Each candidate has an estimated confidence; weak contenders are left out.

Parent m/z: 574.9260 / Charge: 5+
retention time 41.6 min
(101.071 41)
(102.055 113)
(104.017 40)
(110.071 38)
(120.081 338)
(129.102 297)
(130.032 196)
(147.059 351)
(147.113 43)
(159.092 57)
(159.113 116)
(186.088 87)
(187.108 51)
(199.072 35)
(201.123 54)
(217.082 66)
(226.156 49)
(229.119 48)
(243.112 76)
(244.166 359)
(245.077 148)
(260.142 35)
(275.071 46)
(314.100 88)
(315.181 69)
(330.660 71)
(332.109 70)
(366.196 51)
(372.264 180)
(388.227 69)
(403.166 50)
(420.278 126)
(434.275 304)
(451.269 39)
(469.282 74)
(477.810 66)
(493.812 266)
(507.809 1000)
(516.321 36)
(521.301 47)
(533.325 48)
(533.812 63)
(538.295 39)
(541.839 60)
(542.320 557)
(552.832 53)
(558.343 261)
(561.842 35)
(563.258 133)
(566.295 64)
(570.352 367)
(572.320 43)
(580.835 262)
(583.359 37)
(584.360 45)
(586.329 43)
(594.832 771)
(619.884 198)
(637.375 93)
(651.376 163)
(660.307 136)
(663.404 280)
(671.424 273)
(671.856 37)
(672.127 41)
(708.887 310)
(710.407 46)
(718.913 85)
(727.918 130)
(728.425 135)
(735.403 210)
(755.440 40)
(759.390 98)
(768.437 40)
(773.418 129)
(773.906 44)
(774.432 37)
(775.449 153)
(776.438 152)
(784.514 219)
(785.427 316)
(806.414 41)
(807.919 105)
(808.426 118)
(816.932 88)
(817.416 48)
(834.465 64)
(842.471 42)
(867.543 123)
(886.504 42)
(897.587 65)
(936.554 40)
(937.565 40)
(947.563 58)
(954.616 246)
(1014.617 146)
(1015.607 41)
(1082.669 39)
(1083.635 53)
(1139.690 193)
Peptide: KLGRELGLFC[+71.0371]IDESVGQGLILWKPK
Match probability: 0.90
Elemental formula: C132H216N34O35S
Theoretical neutral mass: 2869.5888 Da
Mass error: +1.7 ppm
Explained intensity: 68%
Backbone bonds with an ion: 18 of 24
Protein: Threonine--tRNA ligase (thrS, B2UMJ4)
Protein positions: 206-230
Observed mass: 2869.594 Da
Order taken from the database: K1-E5, L6-L8
Interpreted peaks: 147.11 y1, 244.17 y2, 372.26 y3, 558.34 y4, 671.42 y5, 784.51 y6, 897.59 y7, 954.62 y8, 477.81 y8++, 1082.67 y9, 541.84 y9++, 1139.69 y10, 570.35 y10++, 619.88 y11++, 663.40 y12++, 727.92 y13++, 785.43 y14++, 584.36 b5, 867.54 b8, 434.28 b8++, 1014.62 b9, 507.81 b9++, 594.83 b10++, 651.38 b11++, 708.89 b12++, 773.42 b13++, 816.93 b14++, 129.10 y1-H2O, 226.16 y2-H2O, 533.33 y9-NH3++, 561.84 y10-NH3++, 718.91 y13-H2O++, 776.44 y14-H2O++, 586.33 b10-NH3++, 807.92 b14-H2O++, 808.43 b14-NH3++, 159.11 SV-CO internal, 186.09 GQ internal, 187.11 SV internal, 199.07 ES-H2O internal, 201.12 ID-CO internal, 217.08 ES internal, 229.12 ID internal, 245.08 DE internal, 314.10 DES-H2O internal, 315.18 WK internal, 332.11 DES internal, 403.17 C[+71.0371]ID internal, 101.07 immonium Q, 102.06 immonium E, 120.08 immonium F, 159.09 immonium W, 728.43 y13++ iso1

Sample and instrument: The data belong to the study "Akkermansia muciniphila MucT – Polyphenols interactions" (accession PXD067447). organism=Akkermansia muciniphila ATCC BAA-835. Sample details: strain: MucT (ATCC BAA-835); material: cells; medium: basal medium; treatment: vehicle control; time: 12 h. Enzyme used for proteolysis: trypsin. Measured on Orbitrap Exploris 480 (HCD).